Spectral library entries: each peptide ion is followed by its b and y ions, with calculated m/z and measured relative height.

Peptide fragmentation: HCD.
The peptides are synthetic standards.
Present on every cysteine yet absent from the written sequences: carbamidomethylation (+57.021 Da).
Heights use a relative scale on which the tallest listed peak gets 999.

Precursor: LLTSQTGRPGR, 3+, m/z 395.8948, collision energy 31
175.119 = 97 = y1
227.175 = 67 = b2
329.193 = 73 = y3
386.215 = 64 = y7++
429.731 = 145 = y8++
480.254 = 999 = y9++
536.797 = 308 = y10++

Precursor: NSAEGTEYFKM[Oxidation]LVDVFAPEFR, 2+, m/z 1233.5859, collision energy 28
175.119 = 161 = y1
202.082 = 90 = b2
322.187 = 325 = y2
402.162 = 53 = b4
548.283 = 999 = y4
560.231 = 39 = b6
619.320 = 526 = y5
689.274 = 104 = b7
766.388 = 489 = y6
852.337 = 71 = b8
865.457 = 842 = y7
980.484 = 524 = y8
999.405 = 90 = b9
1004.498 = 44 = y16++
1033.009 = 255 = y17++
1079.552 = 272 = y9
1097.530 = 41 = y18++
1133.048 = 114 = y19++
1176.564 = 82 = y20++
1192.636 = 336 = y10
1274.536 = 44 = b11
1339.672 = 178 = y11
1387.620 = 47 = b12
1467.766 = 101 = y12
1486.688 = 92 = b13
1601.715 = 108 = b14
1614.835 = 86 = y13

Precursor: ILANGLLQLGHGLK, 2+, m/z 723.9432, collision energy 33
147.113 = 151 = y1
227.175 = 999 = b2
260.197 = 58 = y2
298.213 = 200 = b3
317.218 = 236 = y3
412.255 = 65 = b4
433.266 = 37 = y8++
454.277 = 202 = y4
469.277 = 156 = b5
489.808 = 15 = y9++
511.299 = 492 = y5
518.319 = 105 = y10++
575.341 = 226 = y11++
582.361 = 80 = b6
594.348 = 18 = b12++
610.859 = 469 = y12++
624.383 = 412 = y6
667.401 = 234 = y13++
695.445 = 16 = b7
752.441 = 446 = y7
823.504 = 24 = b8
865.525 = 814 = y8
978.609 = 174 = y9
1035.631 = 449 = y10
1130.668 = 18 = b11
1149.674 = 414 = y11
1187.690 = 40 = b12
1220.711 = 715 = y12
1300.774 = 17 = b13
1333.795 = 52 = y13

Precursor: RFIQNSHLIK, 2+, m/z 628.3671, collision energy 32
147.113 = 139 = y1
260.197 = 189 = y2
330.185 = 7 = b5++
373.281 = 85 = y3
373.701 = 17 = b6++
417.261 = 14 = b3
442.230 = 999 = b7++
498.772 = 662 = b8++
510.340 = 13 = y4
545.319 = 25 = b4
555.314 = 195 = b9++
597.372 = 12 = y5
659.362 = 39 = b5
711.415 = 12 = y6
746.394 = 212 = b6
839.473 = 11 = y7
883.453 = 235 = b7
952.557 = 12 = y8
996.537 = 160 = b8
1099.626 = 10 = y9
1109.621 = 42 = b9

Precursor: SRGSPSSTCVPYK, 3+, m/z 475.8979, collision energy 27
147.113 = 199 = y1
194.601 = 53 = b4++
243.127 = 441 = b5++
244.140 = 8 = b2
286.643 = 246 = b6++
310.176 = 95 = y2
330.159 = 41 = b7++
333.668 = 69 = y5++
380.683 = 25 = b8++
384.191 = 111 = y6++
388.194 = 773 = b4
407.229 = 999 = y3
460.698 = 17 = b9++
485.247 = 16 = b5
506.297 = 287 = y4
510.232 = 22 = b10++
519.750 = 31 = y9++
563.266 = 56 = y10++
572.279 = 419 = b6
659.311 = 174 = b7
666.328 = 566 = y5
760.358 = 63 = b8
767.376 = 336 = y6
854.408 = 300 = y7
920.389 = 37 = b9
941.440 = 73 = y8
1019.457 = 18 = b10